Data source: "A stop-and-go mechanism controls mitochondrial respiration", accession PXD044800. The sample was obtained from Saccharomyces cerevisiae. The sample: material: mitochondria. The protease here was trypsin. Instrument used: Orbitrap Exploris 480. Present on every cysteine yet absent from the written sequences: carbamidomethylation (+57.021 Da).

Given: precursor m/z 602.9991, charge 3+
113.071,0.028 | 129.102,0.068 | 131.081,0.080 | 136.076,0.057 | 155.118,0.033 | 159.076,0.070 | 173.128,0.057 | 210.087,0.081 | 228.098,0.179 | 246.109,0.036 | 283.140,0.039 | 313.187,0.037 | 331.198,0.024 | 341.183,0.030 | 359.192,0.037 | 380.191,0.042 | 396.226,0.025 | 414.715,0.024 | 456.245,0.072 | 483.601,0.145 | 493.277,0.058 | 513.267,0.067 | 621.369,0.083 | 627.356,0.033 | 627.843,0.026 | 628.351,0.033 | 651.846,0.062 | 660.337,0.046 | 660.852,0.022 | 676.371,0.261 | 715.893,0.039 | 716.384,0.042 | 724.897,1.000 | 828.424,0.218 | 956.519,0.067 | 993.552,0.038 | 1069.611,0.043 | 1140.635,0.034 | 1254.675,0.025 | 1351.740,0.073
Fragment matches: y5 (513.267) | y6 +F (660.337) | y8 +PA (828.424) | y8++ (414.715) | y9 +K (956.519) | y10 +L (1069.611) | y11 +A (1140.635) | y12 +N (1254.675) | y12++ (627.843) | b2 +AS (159.076) | b3 +S (246.109) | b4 +L (359.192) | b5 +P (456.245) | b14 (1351.740) | b14++ (676.371) | b15++ +P (724.897) | y1-H2O (129.102) | b3-H2O (228.098) | b4-H2O (341.183) | b15-H2O++ (715.893) | b15-NH3++ (716.384) | a2 (131.081) | a4 (331.198) | internal PNA (283.140) | internal PPNA (380.191) | internal PNAL (396.226) | internal PPNAL (493.277) | internal PPNALK (621.369)
Top candidate: ASSLPPNALKPAFGPPDK
Probability correct: 0.99
Modified residues: none
Formula: C83H131N21O24
Theoretical neutral mass: 1805.9676 Da
Mass error: +4.4 ppm
Cleavages seen: 13 of 17
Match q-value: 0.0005
From protein: Cytochrome c oxidase subunit 13, mitochondrial (COX13, P32799)
Position in protein: 10-27
Protein's organism: Saccharomyces cerevisiae
Cleavage: one end was not made by the enzyme
Residues the ladder does not order: A1-S2, P11-A12, P16-K18